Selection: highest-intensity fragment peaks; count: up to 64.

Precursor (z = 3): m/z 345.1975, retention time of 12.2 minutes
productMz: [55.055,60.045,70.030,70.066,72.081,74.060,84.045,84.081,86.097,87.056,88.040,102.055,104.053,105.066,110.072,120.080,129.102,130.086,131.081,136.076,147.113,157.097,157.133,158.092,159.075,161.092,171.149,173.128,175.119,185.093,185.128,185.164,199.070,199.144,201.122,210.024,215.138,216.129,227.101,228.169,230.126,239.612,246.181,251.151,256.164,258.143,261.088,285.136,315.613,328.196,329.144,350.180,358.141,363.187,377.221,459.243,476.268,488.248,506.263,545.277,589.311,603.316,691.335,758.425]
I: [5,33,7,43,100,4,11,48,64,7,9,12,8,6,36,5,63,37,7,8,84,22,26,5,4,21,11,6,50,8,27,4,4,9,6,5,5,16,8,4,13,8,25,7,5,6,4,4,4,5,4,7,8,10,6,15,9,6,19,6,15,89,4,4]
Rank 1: HLAHVLSEK
Estimated probability: 0.99
PTMs: none
Molecular formula: C46H76N14O13
Theoretical neutral mass: 1032.5716 Da
Intensity explained: 49%
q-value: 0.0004
Precursor neutral mass: 1032.571 Da
Order not shown by the fragments: H1-L2, A3-H4
Peak assignments: {"imm V": 72.081, "y1": 147.113, "imm L/I": 86.097, "y1-H2O": 129.102, "imm K-NH3": 84.081, "y1-NH3": 130.086, "imm H": 110.072, "imm S": 60.045, "b4": 459.243, "b4 2+": 230.126, "imm E": 102.055, "imm E-H2O": 84.045, "y3": 363.187, "y4": 476.268, "b2": 251.151, "y2-H2O": 258.143, "y1 2+": 74.060, "b7": 758.425}

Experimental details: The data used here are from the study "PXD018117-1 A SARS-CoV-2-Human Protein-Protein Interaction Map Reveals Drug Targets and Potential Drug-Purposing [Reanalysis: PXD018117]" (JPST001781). The protease used was trypsin. Instrument = Q Exactive Plus.